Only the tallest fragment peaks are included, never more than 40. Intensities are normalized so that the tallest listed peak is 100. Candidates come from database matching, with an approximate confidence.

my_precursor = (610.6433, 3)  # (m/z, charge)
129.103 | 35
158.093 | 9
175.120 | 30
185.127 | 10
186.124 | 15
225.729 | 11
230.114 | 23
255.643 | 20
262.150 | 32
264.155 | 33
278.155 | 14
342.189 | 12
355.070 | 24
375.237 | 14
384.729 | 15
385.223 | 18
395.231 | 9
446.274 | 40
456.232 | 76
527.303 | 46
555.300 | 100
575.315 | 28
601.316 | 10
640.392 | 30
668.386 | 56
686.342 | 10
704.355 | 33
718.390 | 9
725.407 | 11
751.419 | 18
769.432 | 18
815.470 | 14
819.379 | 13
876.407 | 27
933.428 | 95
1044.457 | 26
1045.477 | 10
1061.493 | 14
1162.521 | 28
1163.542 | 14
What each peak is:
mz,ion
175.12,y1
262.15,y2
375.24,y3
446.27,y4
575.32,y5
704.36,y6
819.38,y7
876.41,y8
933.43,y9
1061.49,y10
1162.52,y11
342.19,b3
456.23,b4
555.30,b5
278.16,b5++
668.39,b6
769.43,b7
385.22,b7++
158.09,y1-NH3
686.34,y6-H2O
1044.46,y10-NH3
751.42,b7-H2O
527.30,a5
640.39,a6
185.13,int. AL
230.11,int. TQ
Proposed peptides:
  RGQNVLTQGGDEEALSR (confidence 0.99)
Molecular formula: C73H124N26O29
Theoretical neutral mass: 1828.9028 Da
Matched intensity: 78%
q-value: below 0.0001
Neutral mass: 1828.908 Da
Stretches of unproven order: R1-Q3

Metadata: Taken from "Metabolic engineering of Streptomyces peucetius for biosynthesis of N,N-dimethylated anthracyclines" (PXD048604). Origin (species): Streptomyces peucetius subsp. caesius. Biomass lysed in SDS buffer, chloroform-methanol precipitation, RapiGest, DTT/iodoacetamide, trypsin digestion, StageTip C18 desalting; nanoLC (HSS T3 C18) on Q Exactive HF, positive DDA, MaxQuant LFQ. The peptides come from proteins digested with trypsin. Recorded with HCD fragmentation (instrument: Q Exactive HF).